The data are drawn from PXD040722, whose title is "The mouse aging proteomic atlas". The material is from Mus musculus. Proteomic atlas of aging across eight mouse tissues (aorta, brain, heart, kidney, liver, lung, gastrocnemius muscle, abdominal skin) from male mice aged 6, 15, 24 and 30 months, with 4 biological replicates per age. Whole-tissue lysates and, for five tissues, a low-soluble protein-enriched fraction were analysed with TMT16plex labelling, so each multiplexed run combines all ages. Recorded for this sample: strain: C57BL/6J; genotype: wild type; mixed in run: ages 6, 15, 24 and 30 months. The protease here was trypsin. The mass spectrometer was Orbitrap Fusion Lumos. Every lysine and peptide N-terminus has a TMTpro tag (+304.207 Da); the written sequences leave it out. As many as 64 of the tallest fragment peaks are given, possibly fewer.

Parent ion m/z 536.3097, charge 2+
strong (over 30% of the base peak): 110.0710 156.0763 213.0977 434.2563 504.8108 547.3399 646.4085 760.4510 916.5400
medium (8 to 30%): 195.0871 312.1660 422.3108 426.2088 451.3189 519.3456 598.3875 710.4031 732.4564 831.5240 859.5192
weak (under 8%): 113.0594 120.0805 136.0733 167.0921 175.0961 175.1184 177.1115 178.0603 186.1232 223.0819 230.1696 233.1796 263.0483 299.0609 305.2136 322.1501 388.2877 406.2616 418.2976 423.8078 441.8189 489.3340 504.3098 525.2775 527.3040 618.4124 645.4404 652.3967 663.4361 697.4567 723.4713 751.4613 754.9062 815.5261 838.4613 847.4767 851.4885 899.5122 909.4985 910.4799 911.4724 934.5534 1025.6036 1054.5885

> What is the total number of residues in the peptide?
The peptide is 7 residues long.

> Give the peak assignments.
y1 156.08, y2 213.10, y3 312.17, y4 426.21, y5 525.28, b1 434.26, b2 547.34, b3 646.41, b4 760.45, b5 859.52, b6 916.54, y2-H2O 195.09, b6-NH3 899.51, a1 406.26, a2 519.35, a3 618.41, a4 732.46, a5 831.52, p-H2O 2+ 527.30, imm H 110.07, intact tag 305.21

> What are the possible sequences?
EIVNVGH
P(correct): 99%

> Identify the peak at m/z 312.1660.
It is y3 at m/z 312.1660: the last 3 residues (VGH), charge 1+.

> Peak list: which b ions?
b1, b2, b3, b4, b5 and b6.

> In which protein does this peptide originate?
Carbonic anhydrase 1 (Ca1, P13634), residues 59 to 65.